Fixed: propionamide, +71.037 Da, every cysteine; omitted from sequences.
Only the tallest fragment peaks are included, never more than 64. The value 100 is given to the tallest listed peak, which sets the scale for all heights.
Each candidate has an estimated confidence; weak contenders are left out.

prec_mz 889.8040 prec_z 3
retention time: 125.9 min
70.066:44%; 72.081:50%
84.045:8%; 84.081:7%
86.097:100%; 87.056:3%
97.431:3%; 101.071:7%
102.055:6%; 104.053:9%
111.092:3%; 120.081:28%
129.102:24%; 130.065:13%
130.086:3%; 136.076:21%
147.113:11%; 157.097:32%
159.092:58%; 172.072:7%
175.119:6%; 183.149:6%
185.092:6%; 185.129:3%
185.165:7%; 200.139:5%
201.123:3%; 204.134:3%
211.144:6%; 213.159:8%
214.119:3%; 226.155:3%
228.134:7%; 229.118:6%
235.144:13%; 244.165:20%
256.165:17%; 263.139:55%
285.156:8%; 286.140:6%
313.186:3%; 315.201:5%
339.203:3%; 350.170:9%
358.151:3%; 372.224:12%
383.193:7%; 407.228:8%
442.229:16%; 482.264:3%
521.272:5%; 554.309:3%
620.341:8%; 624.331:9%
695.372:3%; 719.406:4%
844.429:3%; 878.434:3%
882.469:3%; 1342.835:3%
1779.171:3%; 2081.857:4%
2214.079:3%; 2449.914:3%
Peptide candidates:
#1 [+43.0058]-LVEGILHAPDAGWGNLVYVVNYPK - about even
Explained peaks:
70.066:44% [immonium P]; 72.081:50% [immonium V]
84.045:8% [immonium E-H2O]; 84.081:7% [immonium K-NH3]
86.097:100% [immonium L/I]; 87.056:3% [immonium N]
97.431:3% [unknown]; 101.071:7% [unknown]
102.055:6% [immonium E]; 104.053:9% [unknown]
111.092:3% [unknown]; 120.081:28% [unknown]
129.102:24% [a1]; 130.065:13% [unknown]
130.086:3% [y1-NH3]; 136.076:21% [immonium Y]
147.113:11% [y1]; 157.097:32% [b1]
159.092:58% [immonium W]; 172.072:7% [internal GN]
175.119:6% [unknown]; 183.149:6% [unknown]
185.092:6% [unknown]; 185.129:3% [unknown]
185.165:7% [internal LV-CO]; 200.139:5% [internal NL-CO]
201.123:3% [internal VE-CO]; 204.134:3% [unknown]
211.144:6% [unknown]; 213.159:8% [internal LV]
214.119:3% [internal VN]; 226.155:3% [y2-H2O]
228.134:7% [internal NL]; 229.118:6% [internal VE]
235.144:13% [internal VY-CO]; 244.165:20% [y2]
256.165:17% [b2]; 263.139:55% [internal VY]
285.156:8% [internal GNL]; 286.140:6% [internal VEG]
313.186:3% [internal VVN]; 315.201:5% [unknown]
339.203:3% [unknown]; 350.170:9% [unknown]
358.151:3% [internal WGN]; 372.224:12% [unknown]
383.193:7% [unknown]; 407.228:8% [y3]
442.229:16% [b4]; 482.264:3% [unknown]
521.272:5% [y4]; 554.309:3% [unknown]
620.341:8% [y5]; 624.331:9% [unknown]
695.372:3% [unknown]; 719.406:4% [y6]
844.429:3% [unknown]; 878.434:3% [unknown]
882.469:3% [y7]; 1342.835:3% [unknown]
1779.171:3% [unknown]; 2081.857:4% [unknown]
2214.079:3% [unknown]; 2449.914:3% [unknown]

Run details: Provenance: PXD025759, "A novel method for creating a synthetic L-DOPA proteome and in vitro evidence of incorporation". The sample analysed here came from Homo sapiens. The sample: strain: SH-SY5Y; material: cell lysate tryptic digest (pooled, untreated cells); treatment: none (unconverted control digest); dose: none. Digestion of the proteins employed trypsin. Measurements were performed with Q Exactive as the instrument.